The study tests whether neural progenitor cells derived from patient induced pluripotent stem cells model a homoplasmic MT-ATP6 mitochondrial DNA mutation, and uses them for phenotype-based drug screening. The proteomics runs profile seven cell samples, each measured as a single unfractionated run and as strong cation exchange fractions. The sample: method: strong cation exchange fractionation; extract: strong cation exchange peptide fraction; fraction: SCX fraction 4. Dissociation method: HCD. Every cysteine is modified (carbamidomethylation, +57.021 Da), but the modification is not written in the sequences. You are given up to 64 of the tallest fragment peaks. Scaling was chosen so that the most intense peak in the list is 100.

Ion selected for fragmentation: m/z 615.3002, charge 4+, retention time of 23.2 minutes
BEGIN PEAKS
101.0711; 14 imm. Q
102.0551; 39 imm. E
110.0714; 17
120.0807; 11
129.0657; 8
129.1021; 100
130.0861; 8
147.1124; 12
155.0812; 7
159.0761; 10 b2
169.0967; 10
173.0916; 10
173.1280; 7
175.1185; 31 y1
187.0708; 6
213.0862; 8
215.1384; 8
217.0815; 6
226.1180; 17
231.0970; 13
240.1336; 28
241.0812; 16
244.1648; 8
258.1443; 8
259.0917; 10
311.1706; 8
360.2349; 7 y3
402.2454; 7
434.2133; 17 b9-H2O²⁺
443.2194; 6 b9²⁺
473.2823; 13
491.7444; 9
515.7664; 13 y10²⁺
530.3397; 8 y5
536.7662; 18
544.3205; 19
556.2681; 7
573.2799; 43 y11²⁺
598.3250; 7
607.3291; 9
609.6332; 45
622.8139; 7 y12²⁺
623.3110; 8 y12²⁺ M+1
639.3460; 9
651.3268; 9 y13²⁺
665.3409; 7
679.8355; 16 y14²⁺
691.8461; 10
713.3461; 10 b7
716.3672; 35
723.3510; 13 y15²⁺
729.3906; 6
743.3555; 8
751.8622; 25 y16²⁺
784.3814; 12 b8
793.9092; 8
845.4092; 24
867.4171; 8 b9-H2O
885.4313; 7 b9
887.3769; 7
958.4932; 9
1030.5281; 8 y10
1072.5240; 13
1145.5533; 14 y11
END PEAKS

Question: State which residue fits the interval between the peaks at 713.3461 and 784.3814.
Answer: Delta = 71.0353; match: alanine (A) (residue mass 71.0371).

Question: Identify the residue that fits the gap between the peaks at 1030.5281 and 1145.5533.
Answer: The gap is 115.0252, which matches asparagine (N) with deamidation, residue mass 115.0269.

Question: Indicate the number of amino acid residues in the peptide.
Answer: Its length is 26 residues.

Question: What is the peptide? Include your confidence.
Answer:
1) ASEKPAEATAGSGGVN(deam)GGEEQGLGKR (99%)

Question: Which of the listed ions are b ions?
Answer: b2, b7, b8 and b9.

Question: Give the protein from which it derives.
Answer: Heterogeneous nuclear ribonucleoprotein U-like protein 2 (HNRNPUL2, Q1KMD3), residues 127 to 152.